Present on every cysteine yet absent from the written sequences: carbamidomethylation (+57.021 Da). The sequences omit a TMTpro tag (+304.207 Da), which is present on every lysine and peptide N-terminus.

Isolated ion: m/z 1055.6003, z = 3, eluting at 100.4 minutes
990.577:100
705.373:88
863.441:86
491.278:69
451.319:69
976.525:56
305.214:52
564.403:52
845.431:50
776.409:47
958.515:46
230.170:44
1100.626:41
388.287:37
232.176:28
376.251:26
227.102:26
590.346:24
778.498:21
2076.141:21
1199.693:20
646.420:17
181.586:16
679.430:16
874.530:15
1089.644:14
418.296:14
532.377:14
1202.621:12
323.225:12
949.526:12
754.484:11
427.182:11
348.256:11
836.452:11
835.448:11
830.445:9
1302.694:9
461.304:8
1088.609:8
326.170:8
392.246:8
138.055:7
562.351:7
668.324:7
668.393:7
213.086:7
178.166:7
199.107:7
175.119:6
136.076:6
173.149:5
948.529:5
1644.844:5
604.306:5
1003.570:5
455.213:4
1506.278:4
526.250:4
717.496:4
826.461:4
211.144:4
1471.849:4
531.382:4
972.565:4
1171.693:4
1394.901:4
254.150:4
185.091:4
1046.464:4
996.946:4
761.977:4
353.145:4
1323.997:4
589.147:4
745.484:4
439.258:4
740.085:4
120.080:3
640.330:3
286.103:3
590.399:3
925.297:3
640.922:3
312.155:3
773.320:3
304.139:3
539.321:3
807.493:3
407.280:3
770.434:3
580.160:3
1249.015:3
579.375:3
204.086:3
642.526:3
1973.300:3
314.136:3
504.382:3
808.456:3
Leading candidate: ADVDASLPEVEGGVKVPDVDIK
Probability: 0.99
Modified residues: only the fixed ones
Formula: C122[13C]21H237N27[15N]6O45
Calculated mass: 3163.7798 Da
Precursor mass error: -0.2 ppm
Explained intensity: 67%
Cleavages seen: 14 of 21
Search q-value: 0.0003
Protein match: AHNAK nucleoprotein (Ahnak, E9Q616)
Observed mass: 3163.779 Da
Order taken from the database: P8-E9, V10-K15, P17-D18
Fragment matches: internal-PD-CO (185.09) | internal-PE-CO (199.11) | internal-LP (211.14) | internal-PD (213.09) | internal-PE (227.10) | intact tag (305.21) | internal-VPD (312.16) | internal-PEV (326.17) | a1 (348.26) | b1 (376.25) | internal-PDVD (427.18) | y1 (451.32) | internal-PEVE (455.21) | b2 (491.28) | internal-VK-CO (504.38) | internal-VK (532.38) | a3 (562.35) | y2 (564.40) | b3 (590.35) | internal-GGVK (646.42) | y3 (679.43) | b4 (705.37) | b5 (776.41) | y4 (778.50) | a6 (835.45) | a6 13C (836.45) | b6-H2O (845.43) | b6 (863.44) | a7 (948.53) | b7-H2O (958.52) | y6-H2O (972.57) | b7 (976.53) | y6 (990.58) | y7 (1089.64) | b9 (1202.62) | b15 (2076.14)

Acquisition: The sample originates from Mus musculus. Cleaved with trypsin. Data were collected on Orbitrap Fusion Lumos.